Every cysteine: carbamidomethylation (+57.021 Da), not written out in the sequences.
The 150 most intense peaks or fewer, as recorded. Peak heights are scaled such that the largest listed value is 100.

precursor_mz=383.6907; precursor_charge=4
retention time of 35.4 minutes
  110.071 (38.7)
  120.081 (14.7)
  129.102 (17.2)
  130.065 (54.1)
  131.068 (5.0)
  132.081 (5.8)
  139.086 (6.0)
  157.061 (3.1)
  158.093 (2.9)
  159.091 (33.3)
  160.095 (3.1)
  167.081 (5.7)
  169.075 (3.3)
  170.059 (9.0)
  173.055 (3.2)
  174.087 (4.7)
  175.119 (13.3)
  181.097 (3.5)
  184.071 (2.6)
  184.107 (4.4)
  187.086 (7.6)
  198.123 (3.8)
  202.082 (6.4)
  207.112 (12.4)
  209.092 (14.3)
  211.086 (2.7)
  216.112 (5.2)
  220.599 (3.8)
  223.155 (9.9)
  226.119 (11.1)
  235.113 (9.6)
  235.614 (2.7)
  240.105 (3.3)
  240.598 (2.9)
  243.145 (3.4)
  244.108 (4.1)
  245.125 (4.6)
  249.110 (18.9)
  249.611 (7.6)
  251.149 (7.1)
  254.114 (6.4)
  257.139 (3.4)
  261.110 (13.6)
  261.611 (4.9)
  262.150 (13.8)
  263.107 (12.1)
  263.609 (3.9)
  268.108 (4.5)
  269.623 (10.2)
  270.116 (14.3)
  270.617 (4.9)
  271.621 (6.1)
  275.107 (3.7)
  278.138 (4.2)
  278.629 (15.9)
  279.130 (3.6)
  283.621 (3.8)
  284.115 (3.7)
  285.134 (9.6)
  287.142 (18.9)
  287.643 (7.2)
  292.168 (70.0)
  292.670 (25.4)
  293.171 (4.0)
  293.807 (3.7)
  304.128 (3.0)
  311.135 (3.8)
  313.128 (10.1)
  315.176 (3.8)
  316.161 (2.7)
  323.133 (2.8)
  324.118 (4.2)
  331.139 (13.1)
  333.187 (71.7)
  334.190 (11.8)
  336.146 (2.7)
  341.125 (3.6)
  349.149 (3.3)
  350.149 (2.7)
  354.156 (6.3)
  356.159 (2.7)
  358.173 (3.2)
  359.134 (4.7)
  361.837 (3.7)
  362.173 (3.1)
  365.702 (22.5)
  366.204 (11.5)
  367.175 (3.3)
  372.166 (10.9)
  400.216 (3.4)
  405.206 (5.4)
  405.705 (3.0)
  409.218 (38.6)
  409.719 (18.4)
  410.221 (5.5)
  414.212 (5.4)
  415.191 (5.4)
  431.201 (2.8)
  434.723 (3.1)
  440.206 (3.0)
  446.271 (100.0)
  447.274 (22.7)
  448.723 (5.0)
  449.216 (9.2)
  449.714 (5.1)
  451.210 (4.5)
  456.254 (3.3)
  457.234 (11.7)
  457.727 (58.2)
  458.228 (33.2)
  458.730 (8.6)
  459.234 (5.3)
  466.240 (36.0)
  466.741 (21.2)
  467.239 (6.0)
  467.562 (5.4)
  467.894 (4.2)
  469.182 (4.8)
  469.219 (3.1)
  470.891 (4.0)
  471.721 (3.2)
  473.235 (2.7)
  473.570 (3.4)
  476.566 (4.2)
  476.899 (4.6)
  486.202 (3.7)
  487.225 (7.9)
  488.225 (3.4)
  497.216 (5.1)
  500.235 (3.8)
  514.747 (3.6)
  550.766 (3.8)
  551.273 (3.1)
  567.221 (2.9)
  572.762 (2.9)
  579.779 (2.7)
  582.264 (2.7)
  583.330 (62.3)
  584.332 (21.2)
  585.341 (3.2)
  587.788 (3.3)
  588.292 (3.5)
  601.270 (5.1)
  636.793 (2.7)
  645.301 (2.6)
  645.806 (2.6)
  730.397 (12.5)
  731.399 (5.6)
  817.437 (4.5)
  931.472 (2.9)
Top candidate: NKDGWNSFHIASR (prob. 0.99)
Chemical formula: C67H98N22O20
Calculated mass: 1530.7328 Da
Precursor mass error: +0.6 ppm
Explained intensity: 66%
From protein: Ankyrin repeat domain-containing protein 16 (ANKRD16, Q6P6B7)
Location: 134-146
Protein's organism: Homo sapiens
Neutral mass: 1530.734 Da
Residues the ladder does not order: none
Assigned peaks:
immonium H	110.071
immonium F	120.081
y1-NH3	158.093
immonium W	159.091
immonium W M+1	160.095
int(DG)	173.055
int(NS-CO)	174.087
y1	175.119
int(NS-H2O)	184.071
int(NS)	202.082
int(GW-CO)	216.112
int(HI-CO)	223.155
b2-NH3	226.119
b2	243.145
int(GW)	244.108
y2-NH3	245.125
int(HI)	251.149
int(FH-CO)	257.139
y2	262.150
int(FH)	285.134
y5++	292.168
y5++ M+1	292.670
y5++ M+2	293.171
y3-H2O	315.176
y3-NH3	316.161
int(NSF-H2O)	331.139
y3	333.187
y3 M+1	334.190
int(NSF)	349.149
int(SFH-H2O)	354.156
b3	358.173
int(DGW)	359.134
y6++	365.702
y6++ M+1	366.204
int(SFH)	372.166
y7-H2O++	400.216
y7++	409.218
y7++ M+1	409.719
y7++ M+2	410.221
b4	415.191
y4	446.271
y4 M+1	447.274
y8-H2O++	457.234
y8-NH3++	457.727
y8-NH3++ M+1	458.228
y8-NH3++ M+2	458.730
y8-NH3++ M+3	459.234
y8++	466.240
y8++ M+1	466.741
y8++ M+2	467.239
y12+++	473.235
y12+++ M+1	473.570
int(KDGW)	487.225
int(KDGW) M+1	488.225
y9-NH3++	550.766
y9-NH3++ M+1	551.273
y5	583.330
y5 M+1	584.332
y5 M+2	585.341
y10++	587.788
y10++ M+1	588.292
b5	601.270
y11-NH3++	636.793
y11++	645.301
y11++ M+1	645.806
y6	730.397
y6 M+1	731.399
y7	817.437
y8	931.472

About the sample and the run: The sample originates from Homo sapiens. Enzyme used for proteolysis: trypsin. Fragmentation technique: HCD.